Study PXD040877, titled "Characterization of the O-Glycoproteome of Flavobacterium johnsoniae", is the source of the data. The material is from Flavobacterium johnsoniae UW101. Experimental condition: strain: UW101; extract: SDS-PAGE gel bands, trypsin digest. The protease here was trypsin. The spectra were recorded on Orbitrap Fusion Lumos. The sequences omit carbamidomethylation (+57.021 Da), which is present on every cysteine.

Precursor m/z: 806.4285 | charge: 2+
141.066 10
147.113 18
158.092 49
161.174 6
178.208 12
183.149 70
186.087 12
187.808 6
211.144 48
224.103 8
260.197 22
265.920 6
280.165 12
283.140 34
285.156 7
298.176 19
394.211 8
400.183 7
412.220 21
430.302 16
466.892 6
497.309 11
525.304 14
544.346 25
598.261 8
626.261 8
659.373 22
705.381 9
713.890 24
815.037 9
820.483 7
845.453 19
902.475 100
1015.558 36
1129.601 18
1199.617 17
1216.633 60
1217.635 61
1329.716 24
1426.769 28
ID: NAPLSNLGWDNGLLK
P(correct): 99%
Could also be: none found
Formula: C72H114N20O22 | Theoretical neutral mass: 1610.8417 Da | Explained intensity: 88% | Residues the ladder does not order: N1-A2, G12-L13
Peak identities:
141.066 10 n/a
147.113 18 y1
158.092 49 a2
161.174 6 n/a
178.208 12 n/a
183.149 70 internal-PL-CO
186.087 12 b2
187.808 6 n/a
211.144 48 internal-PL
224.103 8 n/a
260.197 22 y2
265.920 6 n/a
280.165 12 internal-PLS-H2O
283.140 34 b3
285.156 7 internal-NLG
298.176 19 internal-PLS
394.211 8 n/a
400.183 7 internal-DNGL
412.220 21 internal-PLSN
430.302 16 y4
466.892 6 n/a
497.309 11 n/a
525.304 14 internal-PLSNL
544.346 25 y5
598.261 8 n/a
626.261 8 n/a
659.373 22 y6
705.381 9 y13-NH3²⁺
713.890 24 y13²⁺
815.037 9 n/a
820.483 7 n/a
845.453 19 y7
902.475 100 y8
1015.558 36 y9
1129.601 18 y10
1199.617 17 y11-NH3
1216.633 60 y11
1217.635 61 y11+i
1329.716 24 y12
1426.769 28 y13